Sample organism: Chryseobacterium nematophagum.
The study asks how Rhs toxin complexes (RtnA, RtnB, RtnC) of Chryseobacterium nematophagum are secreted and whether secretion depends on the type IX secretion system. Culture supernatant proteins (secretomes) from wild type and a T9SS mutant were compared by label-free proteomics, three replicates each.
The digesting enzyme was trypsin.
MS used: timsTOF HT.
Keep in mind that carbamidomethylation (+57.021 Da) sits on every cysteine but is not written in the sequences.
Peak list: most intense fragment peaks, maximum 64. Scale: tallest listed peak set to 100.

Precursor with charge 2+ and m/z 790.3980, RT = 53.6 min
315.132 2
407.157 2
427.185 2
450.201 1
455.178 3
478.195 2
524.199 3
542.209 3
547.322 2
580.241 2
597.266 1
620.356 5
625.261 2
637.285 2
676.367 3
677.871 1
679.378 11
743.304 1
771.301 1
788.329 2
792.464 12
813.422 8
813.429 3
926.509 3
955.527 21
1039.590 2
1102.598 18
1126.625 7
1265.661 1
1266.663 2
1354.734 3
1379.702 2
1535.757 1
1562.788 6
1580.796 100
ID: AENYFYLGNTFLK 99%
Mods: none; Precursor error: +6.1 ppm; Matched intensity: 33%; Bonds covered: 6 of 12; Measured neutral mass: 1578.781 Da; Order not shown by the fragments: A1-E2, G8-K13
What each peak is: 955.527 is y8, 1102.598 is y9, 792.464 is y7, 679.378 is y6, 478.195 is b4, 315.132 is b3, 1379.702 is y11, 407.157 is int. ENY, 625.261 is b5, 788.329 is b6, 450.201 is a4, 597.266 is a5, 771.301 is b6-NH3, 1265.661 is y10